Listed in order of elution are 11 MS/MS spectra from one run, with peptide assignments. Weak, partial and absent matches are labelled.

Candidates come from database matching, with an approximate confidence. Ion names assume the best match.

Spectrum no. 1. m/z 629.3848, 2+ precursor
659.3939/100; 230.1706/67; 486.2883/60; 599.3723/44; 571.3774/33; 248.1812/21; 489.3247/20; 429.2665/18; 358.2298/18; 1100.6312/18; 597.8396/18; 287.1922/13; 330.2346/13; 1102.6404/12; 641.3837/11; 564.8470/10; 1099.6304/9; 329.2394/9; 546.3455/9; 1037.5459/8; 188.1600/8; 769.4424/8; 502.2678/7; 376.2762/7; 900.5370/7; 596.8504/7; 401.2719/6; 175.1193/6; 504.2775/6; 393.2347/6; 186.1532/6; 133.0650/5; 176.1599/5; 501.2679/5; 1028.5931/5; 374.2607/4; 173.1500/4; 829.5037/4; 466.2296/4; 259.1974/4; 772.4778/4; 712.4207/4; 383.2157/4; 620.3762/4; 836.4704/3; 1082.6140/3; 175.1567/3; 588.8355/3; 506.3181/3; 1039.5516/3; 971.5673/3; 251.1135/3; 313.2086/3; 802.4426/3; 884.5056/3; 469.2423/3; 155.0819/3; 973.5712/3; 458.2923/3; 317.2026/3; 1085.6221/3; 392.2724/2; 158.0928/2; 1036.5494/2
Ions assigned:
376.28	y1 +K[+229.1629]
489.32	y2 +P[+15.9949]
546.35	y3 +G
659.39	y4 +P[+15.9949]
772.48	y5 +L
829.50	y6 +G
900.54	y7 +A
971.57	y8 +A
287.19	b1 +[+229.1629]-G
358.23	b2 +A
429.27	b3 +A
486.29	b4 +G
599.37	b5 +L
712.42	b6 +P[+15.9949]
769.44	b7 +G
641.38	y4-H2O
259.20	a1
330.23	a2
401.27	a3
458.29	a4
571.38	a5
620.38	precursor-H2O++
230.17	whole tag
ID: [+229.1629]-GAAGLP[+15.9949]GP[+15.9949]K[+229.1629]
Certainty: 90%
Alternative assignments: none found
Calculated monoisotopic mass: 1256.7494 Da

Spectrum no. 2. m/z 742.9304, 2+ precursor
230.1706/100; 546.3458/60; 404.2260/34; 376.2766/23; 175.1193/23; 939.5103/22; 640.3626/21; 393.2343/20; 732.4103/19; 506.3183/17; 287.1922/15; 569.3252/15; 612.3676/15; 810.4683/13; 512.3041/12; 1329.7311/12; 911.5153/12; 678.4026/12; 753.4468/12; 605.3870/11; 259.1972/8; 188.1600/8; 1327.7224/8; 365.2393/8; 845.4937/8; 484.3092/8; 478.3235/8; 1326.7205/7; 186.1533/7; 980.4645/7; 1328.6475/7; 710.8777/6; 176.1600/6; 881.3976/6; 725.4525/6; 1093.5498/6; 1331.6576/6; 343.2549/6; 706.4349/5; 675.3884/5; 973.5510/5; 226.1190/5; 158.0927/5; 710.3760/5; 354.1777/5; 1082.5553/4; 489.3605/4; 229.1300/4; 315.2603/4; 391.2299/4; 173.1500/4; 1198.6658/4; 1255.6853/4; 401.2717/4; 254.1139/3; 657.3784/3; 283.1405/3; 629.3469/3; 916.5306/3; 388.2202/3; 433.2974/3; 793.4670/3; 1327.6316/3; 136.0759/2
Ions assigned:
376.28	y1 +K[+229.1629]
433.30	y2 +G
546.35	y3 +P[+15.9949]
675.39	y4 +E
732.41	y5 +G
845.49	y6 +L
916.53	y7 +A
973.55	y8 +G
1198.67	y10 +PQ
287.19	b1 +[+229.1629]-G
512.30	b3 +PQ
569.33	b4 +G
640.36	b5 +A
753.45	b6 +L
810.47	b7 +G
939.51	b8 +E
657.38	y4-H2O
259.20	a1
484.31	a3
612.37	a5
725.45	a6
911.52	a8
283.14	internal-PQG
354.18	internal-PQGA
230.17	whole tag
ID: [+229.1629]-GPQGALGEP[+15.9949]GK[+229.1629]
Certainty: 90%
Alternative assignments: none found
Calculated monoisotopic mass: 1483.8400 Da

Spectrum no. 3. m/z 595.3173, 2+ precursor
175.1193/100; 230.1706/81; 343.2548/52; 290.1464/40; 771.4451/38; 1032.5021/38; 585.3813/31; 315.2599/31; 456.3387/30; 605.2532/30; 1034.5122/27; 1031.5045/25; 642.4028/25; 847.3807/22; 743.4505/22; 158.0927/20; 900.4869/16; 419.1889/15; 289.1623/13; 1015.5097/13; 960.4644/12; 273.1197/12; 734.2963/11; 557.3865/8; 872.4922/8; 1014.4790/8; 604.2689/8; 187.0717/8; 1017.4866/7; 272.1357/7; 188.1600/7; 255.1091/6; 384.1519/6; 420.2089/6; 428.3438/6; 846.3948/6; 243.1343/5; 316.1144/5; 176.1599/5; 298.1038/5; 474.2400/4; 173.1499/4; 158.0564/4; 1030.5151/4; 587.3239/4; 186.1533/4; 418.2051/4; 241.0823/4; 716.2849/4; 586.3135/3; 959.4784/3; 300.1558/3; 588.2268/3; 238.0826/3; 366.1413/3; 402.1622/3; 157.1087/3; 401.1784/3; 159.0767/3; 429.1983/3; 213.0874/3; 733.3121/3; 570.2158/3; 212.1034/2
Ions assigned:
175.12	y1 +R
290.15	y2 +N[+0.9840]
419.19	y3 +E
605.25	y5 +GE
734.30	y6 +E
847.38	y7 +L
343.25	b1 +[+229.1629]-L
456.34	b2 +L
585.38	b3 +E
642.40	b4 +G
771.45	b5 +E
900.49	b6 +E
1015.51	b7 +N[+0.9840]
157.11	y1-H2O
158.09	y1-NH3
272.14	y2-H2O
273.12	y2-NH3
401.18	y3-H2O
402.16	y3-NH3
588.23	y5-NH3
716.28	y6-H2O
315.26	a1
428.34	a2
557.39	a3
743.45	a5
872.49	a6
586.31	precursor-H2O++
159.08	internal-EG-CO
187.07	internal-EG
243.13	internal-LE
298.10	internal-EGE-H2O
300.16	internal-LEG
316.11	internal-EGE
429.20	internal-LEGE
230.17	whole tag
ID: [+229.1629]-LLEGEEN[+0.9840]R
Certainty: 99%
Alternative assignments: none found
Calculated monoisotopic mass: 1188.6189 Da

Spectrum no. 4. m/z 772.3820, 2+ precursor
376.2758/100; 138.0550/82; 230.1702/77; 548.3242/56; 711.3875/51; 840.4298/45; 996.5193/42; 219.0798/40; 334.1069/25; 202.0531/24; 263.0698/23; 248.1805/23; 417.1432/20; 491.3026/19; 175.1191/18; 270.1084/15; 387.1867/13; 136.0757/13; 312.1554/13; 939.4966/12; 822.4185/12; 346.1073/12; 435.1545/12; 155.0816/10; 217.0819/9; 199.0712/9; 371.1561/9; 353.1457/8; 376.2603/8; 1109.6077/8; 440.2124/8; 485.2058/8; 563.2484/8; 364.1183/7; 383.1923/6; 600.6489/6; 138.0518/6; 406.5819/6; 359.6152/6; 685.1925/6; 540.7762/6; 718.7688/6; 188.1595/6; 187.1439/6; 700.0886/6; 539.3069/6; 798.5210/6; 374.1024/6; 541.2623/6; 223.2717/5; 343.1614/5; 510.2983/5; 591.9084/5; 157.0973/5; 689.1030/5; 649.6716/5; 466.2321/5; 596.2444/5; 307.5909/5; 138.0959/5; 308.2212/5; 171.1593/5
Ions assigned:
376.28	y1 +K[+229.1629]
491.30	y2 +D
548.32	y3 +G
711.39	y4 +Y
840.43	y5 +E
939.50	y6 +V
996.52	y7 +G
1109.61	y8 +L
219.08	b2 +AM[+15.9949]
334.11	b3 +D
435.15	b4 +T
822.42	y5-H2O
155.08	b2-CH4SO
270.11	b3-CH4SO
371.16	b4-CH4SO
417.14	b4-H2O
541.26	b6-CH4SO
157.10	internal-GV
199.07	internal-DT-H2O
217.08	internal-DT
263.07	internal-M[+15.9949]D
346.11	internal-M[+15.9949]DT-H2O
364.12	internal-M[+15.9949]DT
387.19	internal-DTLG
136.08	immonium Y
230.17	whole tag
ID: AM[+15.9949]DTLGVEYGDK[+229.1629]
Certainty: 99%
Alternative assignments: none found
Calculated monoisotopic mass: 1542.7439 Da

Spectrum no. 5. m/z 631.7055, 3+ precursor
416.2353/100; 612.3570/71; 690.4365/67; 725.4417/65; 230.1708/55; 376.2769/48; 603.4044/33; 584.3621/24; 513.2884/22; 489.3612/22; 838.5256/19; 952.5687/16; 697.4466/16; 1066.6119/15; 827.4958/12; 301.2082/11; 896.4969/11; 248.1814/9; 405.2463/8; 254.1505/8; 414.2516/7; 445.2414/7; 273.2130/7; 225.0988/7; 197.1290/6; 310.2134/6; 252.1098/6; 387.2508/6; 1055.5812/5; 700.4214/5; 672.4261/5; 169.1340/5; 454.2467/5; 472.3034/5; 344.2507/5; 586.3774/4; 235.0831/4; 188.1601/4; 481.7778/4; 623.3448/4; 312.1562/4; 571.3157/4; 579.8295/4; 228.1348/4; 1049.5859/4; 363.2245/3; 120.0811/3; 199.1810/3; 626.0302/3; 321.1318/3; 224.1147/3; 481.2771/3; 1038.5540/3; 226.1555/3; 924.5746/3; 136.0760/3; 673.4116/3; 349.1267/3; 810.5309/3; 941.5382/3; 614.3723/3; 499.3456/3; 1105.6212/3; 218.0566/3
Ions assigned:
376.28	y1 +K[+229.1629]
489.36	y2 +L
603.40	y3 +N
690.44	y4 +S
827.50	y5 +H
414.25	y5++
941.54	y6 +N
1055.58	y7 +N
301.21	b1 +[+229.1629]-A
416.24	b2 +D
513.29	b3 +P
612.36	b4 +V
725.44	b5 +L
838.53	b6 +L
952.57	b7 +N
1066.61	b8 +N
586.38	y3-NH3
672.43	y4-H2O
673.41	y4-NH3
405.25	y5-H2O++
1038.55	y7-NH3
1049.59	b8-NH3
273.21	a1
584.36	a4
697.45	a5
810.53	a6
924.57	a7
626.03	precursor-NH3+++
169.13	internal-PV-CO
197.13	internal-PV
224.11	internal-NH-CO
225.10	internal-HS
228.13	internal-LN
252.11	internal-NH
310.21	internal-PVL
312.16	internal-DPV
230.17	whole tag
ID: [+229.1629]-ADPVLLNNHSNLK[+229.1629]
Certainty: 99%
Alternative assignments: none found
Calculated monoisotopic mass: 1892.0885 Da

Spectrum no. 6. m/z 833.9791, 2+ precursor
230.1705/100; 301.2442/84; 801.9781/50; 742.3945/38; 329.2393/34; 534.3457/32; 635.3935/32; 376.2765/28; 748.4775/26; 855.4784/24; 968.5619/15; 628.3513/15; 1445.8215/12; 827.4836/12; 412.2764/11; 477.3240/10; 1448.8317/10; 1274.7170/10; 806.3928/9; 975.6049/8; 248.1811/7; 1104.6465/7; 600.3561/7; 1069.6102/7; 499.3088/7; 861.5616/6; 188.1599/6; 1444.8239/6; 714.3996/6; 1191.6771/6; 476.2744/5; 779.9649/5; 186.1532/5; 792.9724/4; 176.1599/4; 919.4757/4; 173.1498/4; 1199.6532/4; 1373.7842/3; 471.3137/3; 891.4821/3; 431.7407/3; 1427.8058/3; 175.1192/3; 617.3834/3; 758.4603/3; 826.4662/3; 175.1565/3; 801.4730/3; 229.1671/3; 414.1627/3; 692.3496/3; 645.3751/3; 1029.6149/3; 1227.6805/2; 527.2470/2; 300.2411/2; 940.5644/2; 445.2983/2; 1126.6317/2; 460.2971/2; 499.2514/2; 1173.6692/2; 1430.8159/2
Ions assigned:
376.28	y1 +K[+229.1629]
477.32	y2 +T
534.35	y3 +G
635.39	y4 +T
748.48	y5 +L
861.56	y6 +I
975.60	y7 +N
1104.65	y8 +E
1191.68	y9 +S
329.24	b1 +[+229.1629]-V
476.27	b2 +M[+15.9949]
692.35	b4 +SE
806.39	b5 +N
919.48	b6 +I
460.30	y2-NH3
617.38	y4-H2O
1173.67	y9-H2O
1274.72	y10-CH4SO
412.28	b2-CH4SO
499.31	b3-CH4SO
628.35	b4-CH4SO
742.39	b5-CH4SO
855.48	b6-CH4SO
968.56	b7-CH4SO
1069.61	b8-CH4SO
1126.63	b9-CH4SO
1227.68	b10-CH4SO
301.24	a1
891.48	a6
801.98	precursor-CH4SO++
230.17	whole tag
ID: [+229.1629]-VM[+15.9949]SENILTGTK[+229.1629]
Certainty: 99%
Alternative assignments: none found
Calculated monoisotopic mass: 1665.9377 Da

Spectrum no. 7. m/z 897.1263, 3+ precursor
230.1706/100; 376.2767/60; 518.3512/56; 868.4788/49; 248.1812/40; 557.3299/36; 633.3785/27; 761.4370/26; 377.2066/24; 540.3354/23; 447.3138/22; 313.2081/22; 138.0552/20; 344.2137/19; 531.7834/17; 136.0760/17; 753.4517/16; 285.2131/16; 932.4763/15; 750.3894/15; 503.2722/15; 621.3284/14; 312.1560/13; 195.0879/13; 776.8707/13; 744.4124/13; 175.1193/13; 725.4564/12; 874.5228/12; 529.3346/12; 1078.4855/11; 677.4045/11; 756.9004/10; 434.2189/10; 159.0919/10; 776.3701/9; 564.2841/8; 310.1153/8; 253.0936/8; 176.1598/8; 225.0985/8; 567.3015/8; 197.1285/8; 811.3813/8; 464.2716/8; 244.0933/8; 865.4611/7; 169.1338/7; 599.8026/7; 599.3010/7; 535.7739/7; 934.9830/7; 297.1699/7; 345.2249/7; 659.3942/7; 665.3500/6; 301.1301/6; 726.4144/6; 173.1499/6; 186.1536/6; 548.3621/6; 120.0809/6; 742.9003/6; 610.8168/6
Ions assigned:
376.28	y1 +K[+229.1629]
447.31	y2 +A
518.35	y3 +A
633.38	y4 +D
761.44	y5 +Q
874.52	y6 +L
377.21	b1 +[+229.1629]-M[+15.9949]
621.33	b3 +PF
932.48	b6 +PVN[+0.9840]
599.30	b9++ +HGA
744.41	y5-NH3
557.33	b3-CH4SO
753.45	b5-CH4SO
868.48	b6-CH4SO
310.12	internal-N[+0.9840]HG
312.16	internal-PVN[+0.9840]
120.08	immonium F
230.17	whole tag
599.80	b9++ M+1
ID: [+229.1629]-M[+15.9949]PFPVN[+0.9840]HGASSEDSLLQDAAK[+229.1629]
Certainty: 95%
Alternative assignments: none found
Calculated monoisotopic mass: 2688.3471 Da

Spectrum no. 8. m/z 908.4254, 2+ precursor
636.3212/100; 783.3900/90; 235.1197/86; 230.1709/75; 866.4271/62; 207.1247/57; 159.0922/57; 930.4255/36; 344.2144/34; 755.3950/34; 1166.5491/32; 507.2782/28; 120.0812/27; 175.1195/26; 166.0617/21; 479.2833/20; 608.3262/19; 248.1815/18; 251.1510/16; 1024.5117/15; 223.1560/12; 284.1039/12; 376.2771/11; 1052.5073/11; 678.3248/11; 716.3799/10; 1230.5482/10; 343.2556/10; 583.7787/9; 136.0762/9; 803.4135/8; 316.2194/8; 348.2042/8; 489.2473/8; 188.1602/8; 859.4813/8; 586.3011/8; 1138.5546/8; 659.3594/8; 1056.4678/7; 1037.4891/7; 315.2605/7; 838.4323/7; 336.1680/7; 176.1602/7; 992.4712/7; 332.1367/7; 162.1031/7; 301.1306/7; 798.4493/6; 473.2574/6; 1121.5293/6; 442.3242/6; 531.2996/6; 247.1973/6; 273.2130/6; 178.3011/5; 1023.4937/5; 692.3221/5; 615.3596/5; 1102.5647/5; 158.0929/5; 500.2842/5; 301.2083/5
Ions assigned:
489.25	y4
586.30	y5 +P
344.21	b1 +[+229.1629]-N
507.28	b2 +Y
636.32	b3 +E
783.39	b4 +F
930.43	b5 +M[+15.9949]
1230.55	b7 +WN
866.43	b5-CH4SO
1052.51	b6-CH4SO
1166.55	b7-CH4SO
316.22	a1
479.28	a2
608.33	a3
755.40	a4
348.20	internal-PHL
120.08	immonium F
136.08	immonium Y
159.09	immonium W
230.17	whole tag
ID: [+229.1629]-NYEFM[+15.9949]WNPHLGY
Certainty: 99%
Alternative assignments: none found
Calculated monoisotopic mass: 1814.8289 Da

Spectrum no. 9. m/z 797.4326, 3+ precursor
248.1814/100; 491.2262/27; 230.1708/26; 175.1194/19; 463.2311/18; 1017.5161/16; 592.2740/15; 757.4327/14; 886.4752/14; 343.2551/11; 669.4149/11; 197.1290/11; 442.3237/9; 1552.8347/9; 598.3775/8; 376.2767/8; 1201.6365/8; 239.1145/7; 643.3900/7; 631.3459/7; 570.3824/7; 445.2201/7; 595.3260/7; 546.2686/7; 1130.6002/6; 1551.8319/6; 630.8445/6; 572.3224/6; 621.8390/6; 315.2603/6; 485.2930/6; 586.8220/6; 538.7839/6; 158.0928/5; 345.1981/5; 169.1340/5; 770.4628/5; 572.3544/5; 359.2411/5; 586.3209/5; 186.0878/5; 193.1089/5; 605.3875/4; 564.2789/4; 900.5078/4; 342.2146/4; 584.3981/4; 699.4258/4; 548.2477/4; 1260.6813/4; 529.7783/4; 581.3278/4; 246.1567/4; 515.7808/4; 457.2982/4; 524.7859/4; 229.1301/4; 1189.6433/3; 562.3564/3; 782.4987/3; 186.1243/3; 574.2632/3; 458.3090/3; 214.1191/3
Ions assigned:
175.12	y1 +R
699.43	y6
538.78	y9++ +PS[+79.9663]L
1189.64	y10 +L
595.33	y10++
1260.68	y11 +A
630.84	y11++
158.09	y1-NH3
529.78	y9-H2O++
586.32	y10-H2O++
586.82	y10-NH3++
621.84	y11-H2O++
886.48	b6-NH3
230.17	whole tag
631.35	y11++ M+1
ID: [+229.1629]-RTSPMTNLALPS[+79.9663]LVLTPNR
Certainty: 20%
Alternative assignments: [+229.1629]-DEADLISK[+229.1629]QAAEEVWAR picked at isotope +1 15%; [+229.1629]-RTSPMTNLALPSLVLT[+79.9663]PNR 5%; something else 60%

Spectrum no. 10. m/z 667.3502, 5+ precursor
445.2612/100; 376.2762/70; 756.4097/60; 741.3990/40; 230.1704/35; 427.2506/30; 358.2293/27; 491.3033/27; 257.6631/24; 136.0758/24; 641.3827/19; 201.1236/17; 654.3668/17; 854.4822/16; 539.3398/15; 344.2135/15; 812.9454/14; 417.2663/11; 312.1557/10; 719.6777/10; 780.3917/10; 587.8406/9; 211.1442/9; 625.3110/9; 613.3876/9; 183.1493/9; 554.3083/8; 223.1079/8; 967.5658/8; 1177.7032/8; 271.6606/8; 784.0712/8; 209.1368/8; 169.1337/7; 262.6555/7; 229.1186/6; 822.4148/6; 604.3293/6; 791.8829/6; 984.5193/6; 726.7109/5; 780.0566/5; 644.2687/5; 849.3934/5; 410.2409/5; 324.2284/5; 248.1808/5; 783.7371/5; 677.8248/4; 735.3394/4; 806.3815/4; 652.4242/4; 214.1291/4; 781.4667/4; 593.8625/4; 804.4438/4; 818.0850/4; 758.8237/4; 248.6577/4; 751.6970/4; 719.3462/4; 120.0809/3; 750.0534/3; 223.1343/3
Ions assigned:
376.28	y1 +K[+229.1629]
491.30	y2 +D
654.37	y3 +Y
741.40	y4 +S
854.48	y5 +I
967.57	y6 +L
1177.70	y8 +PL
750.05	y18+++
783.74	y19+++ +T
358.23	b1 +[+229.1629]-Q
445.26	b2 +S
641.38	b4 +PV
756.41	b5 +D
984.52	b7 +ID
427.25	b2-H2O
417.27	a2
613.39	a4
183.15	internal-PL-CO
201.12	internal-IS
211.14	internal-PL
229.12	internal-DI
312.16	internal-PVD
324.23	internal-PLL
410.24	internal-PALQ
136.08	immonium Y
230.17	whole tag
784.07	y19+++ M+1
ID: [+229.1629]-QSPVDIDTATAQHDPALQPLLISYDK[+229.1629] with a calcium ion in place of two protons (+37.947 Da) (unlocalised)
Certainty: 90%
Alternative assignments: none found

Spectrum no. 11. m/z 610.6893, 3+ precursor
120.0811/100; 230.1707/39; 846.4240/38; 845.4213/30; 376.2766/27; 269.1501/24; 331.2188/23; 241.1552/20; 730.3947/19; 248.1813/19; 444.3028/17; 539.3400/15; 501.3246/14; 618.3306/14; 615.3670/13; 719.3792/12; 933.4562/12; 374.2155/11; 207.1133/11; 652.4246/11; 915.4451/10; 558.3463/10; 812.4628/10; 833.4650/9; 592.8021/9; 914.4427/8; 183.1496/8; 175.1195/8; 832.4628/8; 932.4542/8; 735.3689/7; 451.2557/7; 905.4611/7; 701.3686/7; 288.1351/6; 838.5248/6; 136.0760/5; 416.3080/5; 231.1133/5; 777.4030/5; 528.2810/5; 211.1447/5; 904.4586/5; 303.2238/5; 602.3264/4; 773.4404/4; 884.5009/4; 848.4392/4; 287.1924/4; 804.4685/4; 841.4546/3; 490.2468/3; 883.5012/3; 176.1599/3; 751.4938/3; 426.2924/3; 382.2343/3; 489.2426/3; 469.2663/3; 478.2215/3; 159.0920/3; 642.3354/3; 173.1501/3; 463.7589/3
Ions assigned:
175.12	y1 +R
374.22	y4 +AGA
489.24	y5 +D
602.33	y6 +L
812.46	y8 +PL
883.50	y9 +A
331.22	b1 +[+229.1629]-T
618.33	b4 +ATD
719.38	b5 +T
832.46	b6 +L
701.37	b5-H2O
303.22	a1
804.47	a6
230.17	whole tag
833.47	b6 M+1
884.50	y9 M+1
ID: [+229.1629]-TATDTLIAPLLDAGAR picked at isotope +2
Certainty: 99%
Alternative assignments: none found
Calculated monoisotopic mass: 1827.0305 Da

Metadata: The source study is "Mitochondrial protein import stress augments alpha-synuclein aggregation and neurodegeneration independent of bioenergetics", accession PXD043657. The biological source of the sample is Mus musculus. Sample details: material: spinal cord, Triton X-100 insoluble fraction; extract: 0.5% Triton X-100 insoluble fraction. Protease: trypsin. Run on Orbitrap Fusion Lumos.